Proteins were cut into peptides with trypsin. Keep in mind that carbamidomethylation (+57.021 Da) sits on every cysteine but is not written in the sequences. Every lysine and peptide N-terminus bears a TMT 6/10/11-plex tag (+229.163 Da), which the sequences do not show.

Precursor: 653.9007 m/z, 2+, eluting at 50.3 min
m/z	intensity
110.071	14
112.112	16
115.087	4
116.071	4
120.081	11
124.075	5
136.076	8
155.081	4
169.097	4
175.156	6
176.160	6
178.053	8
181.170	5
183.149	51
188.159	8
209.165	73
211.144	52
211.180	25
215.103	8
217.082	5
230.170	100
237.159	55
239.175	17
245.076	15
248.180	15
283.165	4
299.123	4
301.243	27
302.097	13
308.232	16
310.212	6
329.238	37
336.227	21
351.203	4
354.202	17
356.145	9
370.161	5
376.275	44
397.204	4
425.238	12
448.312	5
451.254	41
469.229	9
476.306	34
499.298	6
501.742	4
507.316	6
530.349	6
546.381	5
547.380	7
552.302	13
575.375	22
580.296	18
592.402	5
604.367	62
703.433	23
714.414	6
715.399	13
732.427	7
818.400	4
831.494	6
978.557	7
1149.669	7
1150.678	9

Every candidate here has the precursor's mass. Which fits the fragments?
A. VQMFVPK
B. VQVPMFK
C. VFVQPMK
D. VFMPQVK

C: VFVQPMK.

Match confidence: very strong, 99%
Ions assigned: F immonium at 120.08, cleaved tag at 230.17, a1 at 301.24, b1 at 329.24, y1 at 376.28, a2 at 448.31, b2 at 476.31, y2 at 507.32, a3 at 547.38, b3 at 575.38, y3 at 604.37, b4 at 703.43, y4-H2O at 714.41, y4-NH3 at 715.40, y4 at 732.43, y5 at 831.49, y6 at 978.56